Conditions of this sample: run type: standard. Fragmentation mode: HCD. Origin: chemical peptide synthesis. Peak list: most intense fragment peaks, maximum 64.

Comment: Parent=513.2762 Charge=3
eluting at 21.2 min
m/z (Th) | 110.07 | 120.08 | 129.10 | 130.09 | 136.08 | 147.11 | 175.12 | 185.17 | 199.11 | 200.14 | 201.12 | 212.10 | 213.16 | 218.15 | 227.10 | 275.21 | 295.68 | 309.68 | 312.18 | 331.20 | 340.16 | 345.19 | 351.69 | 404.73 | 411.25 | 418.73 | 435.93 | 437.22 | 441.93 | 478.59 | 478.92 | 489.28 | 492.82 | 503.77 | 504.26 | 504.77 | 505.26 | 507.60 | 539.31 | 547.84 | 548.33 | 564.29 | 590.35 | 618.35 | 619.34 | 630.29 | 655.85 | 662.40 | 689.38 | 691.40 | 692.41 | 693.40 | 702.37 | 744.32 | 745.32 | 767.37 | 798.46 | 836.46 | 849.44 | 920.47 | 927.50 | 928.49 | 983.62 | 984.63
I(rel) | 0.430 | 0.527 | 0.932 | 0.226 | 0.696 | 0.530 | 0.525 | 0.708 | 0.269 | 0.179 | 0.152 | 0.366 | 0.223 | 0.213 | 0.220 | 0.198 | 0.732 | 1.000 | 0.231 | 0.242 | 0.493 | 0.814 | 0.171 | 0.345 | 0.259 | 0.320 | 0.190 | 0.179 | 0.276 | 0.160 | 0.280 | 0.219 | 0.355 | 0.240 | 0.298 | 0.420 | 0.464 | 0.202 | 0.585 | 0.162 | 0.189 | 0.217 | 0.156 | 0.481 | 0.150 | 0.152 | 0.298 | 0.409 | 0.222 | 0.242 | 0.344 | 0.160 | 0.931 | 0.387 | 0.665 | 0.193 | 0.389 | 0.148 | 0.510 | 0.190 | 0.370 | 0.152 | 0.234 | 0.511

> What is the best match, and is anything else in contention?
NLRPHAFYQVHR (almost certain, 99%)

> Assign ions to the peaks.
{"b(5) 2+": 309.68, "y(5)": 702.37, "b(6) 2+": 345.19, "imm. Y": 136.08, "y(4)": 539.31, "imm. F": 120.08, "y(1)": 175.12, "y(6)": 849.44, "b(5)": 618.35, "imm. H": 110.07, "b(7) 2+": 418.73, "y(10) 2+": 655.85, "y(3)": 411.25, "y(2)": 312.18, "b(6)": 689.38, "b(9) 2+": 564.29, "prec-NH3 3+": 507.60, "y(7)": 920.47, "a(2)": 200.14, "y(5) 2+": 351.69, "a(5)": 590.35, "b(7)": 836.46}

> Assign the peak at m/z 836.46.
m/z 836.46 is identified as b(7), representing the first 7 residues (NLRPHAF), charge 1+.

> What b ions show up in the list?
b5, b6, b7 and b9.

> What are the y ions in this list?
y1, y2, y3, y4, y5, y6, y7 and y10.

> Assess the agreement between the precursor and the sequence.
The m/z calculates to 513.2760, so the error is +0.4 ppm.